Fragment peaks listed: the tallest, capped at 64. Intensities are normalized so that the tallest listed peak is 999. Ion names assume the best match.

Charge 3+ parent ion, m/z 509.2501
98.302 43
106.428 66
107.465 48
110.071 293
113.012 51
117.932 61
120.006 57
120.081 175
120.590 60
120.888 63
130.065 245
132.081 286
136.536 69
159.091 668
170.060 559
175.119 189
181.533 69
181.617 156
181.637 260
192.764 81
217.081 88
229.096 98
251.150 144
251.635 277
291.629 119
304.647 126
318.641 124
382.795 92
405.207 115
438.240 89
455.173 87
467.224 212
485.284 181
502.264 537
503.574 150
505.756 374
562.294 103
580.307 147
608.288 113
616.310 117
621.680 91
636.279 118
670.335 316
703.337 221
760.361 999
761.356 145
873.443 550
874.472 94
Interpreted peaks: 110.071 [immonium H]; 159.091 [immonium W]; 175.119 [y1]; 217.081 [internal SE]; 251.150 [internal LH]; 251.635 [y4^2]; 405.207 [y3]; 467.224 [internal SELH]; 502.264 [y4]; 503.574 [precursor-NH3^3]; 505.756 [y9^2]; 562.294 [y10^2]; 616.310 [y5]; 670.335 [y12^2]; 703.337 [y6]; 760.361 [y7]; 873.443 [y8]
Suggested sequence: WSELHLGSNPTER (near certain)
Modifications: none
Formula: C66H100N20O22
Error: -2.4 ppm
Share of listed intensity explained: 57%
Backbone bonds with an ion: 10 of 12
Measured neutral mass: 1524.728 Da

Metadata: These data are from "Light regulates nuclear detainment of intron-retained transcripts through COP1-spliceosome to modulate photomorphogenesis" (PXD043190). The sample originates from Arabidopsis thaliana. Sample details: genotype: DCS2 overexpression (YFP tag); treatment: immunoprecipitation bait DCS2 (YFP tag). The digesting enzyme was trypsin. Mass spectrometer Orbitrap Fusion, fragmentation HCD.